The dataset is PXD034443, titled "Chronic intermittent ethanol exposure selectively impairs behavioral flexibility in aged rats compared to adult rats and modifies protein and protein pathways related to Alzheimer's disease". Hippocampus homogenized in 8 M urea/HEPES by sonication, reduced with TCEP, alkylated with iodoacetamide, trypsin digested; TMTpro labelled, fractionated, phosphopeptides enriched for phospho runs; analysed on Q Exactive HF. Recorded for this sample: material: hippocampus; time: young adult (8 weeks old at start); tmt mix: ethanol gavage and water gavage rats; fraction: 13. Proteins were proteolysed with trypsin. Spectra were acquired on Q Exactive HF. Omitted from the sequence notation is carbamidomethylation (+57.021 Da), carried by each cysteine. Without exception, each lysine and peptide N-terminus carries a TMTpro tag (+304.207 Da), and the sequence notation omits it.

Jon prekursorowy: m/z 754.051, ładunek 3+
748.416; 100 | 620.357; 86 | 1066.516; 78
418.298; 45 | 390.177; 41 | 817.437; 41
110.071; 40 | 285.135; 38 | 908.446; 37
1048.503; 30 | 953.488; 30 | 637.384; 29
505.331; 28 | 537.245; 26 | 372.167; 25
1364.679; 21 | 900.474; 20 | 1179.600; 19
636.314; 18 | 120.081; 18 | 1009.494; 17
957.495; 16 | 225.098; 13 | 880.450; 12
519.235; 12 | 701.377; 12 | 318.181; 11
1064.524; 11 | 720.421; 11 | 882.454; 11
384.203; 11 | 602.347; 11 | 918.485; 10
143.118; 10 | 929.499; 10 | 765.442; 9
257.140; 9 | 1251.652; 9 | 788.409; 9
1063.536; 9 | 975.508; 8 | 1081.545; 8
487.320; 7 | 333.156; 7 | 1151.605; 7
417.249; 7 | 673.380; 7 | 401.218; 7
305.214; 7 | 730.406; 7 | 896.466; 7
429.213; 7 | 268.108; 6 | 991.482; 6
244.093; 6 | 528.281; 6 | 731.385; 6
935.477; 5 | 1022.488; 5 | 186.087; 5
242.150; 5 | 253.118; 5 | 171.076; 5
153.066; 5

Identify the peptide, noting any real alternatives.
LSDQCTGLQGFLVFHSF
Match confidence: almost certain

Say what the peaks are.
110.071,Imm-H
120.081,Imm-F
186.087,int. QG
225.098,int. HS
242.150,int. LQ
244.093,int. DQ
253.118,y2
257.140,int. FH-CO
285.135,int. FH
305.214,cleaved tag
318.181,int. GFL
333.156,int. QGF
372.167,y3-H2O
384.203,int. VFH
390.177,y3
417.249,int. GFLV
418.298,b1
487.320,b2-H2O
505.331,b2
519.235,y4-H2O
537.245,y4
602.347,b3-H2O
620.357,b3
636.314,y5
720.421,a4
730.406,b4-H2O
731.385,b4-NH3
748.416,b4
880.450,a5
896.466,y7
908.446,b5
935.477,y8-H2O
953.488,y8
991.482,b6-H2O
1009.494,b6
1048.503,b7-H2O
1063.536,y9-H2O
1064.524,y9-NH3
1066.516,b7
1081.545,y9
1151.605,a8
1179.600,b8
1251.652,y11
1364.679,b10

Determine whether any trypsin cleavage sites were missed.
Zero.

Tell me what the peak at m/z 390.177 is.
The identity of the m/z 390.177 peak is y3: the last 3 residues (HSF), charge 1+.

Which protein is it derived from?
Tubulin alpha-4A chain (Tuba4a, Q5XIF6), residues 125 to 141.

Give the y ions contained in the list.
y2, y3, y4, y5, y7, y8, y9 and y11.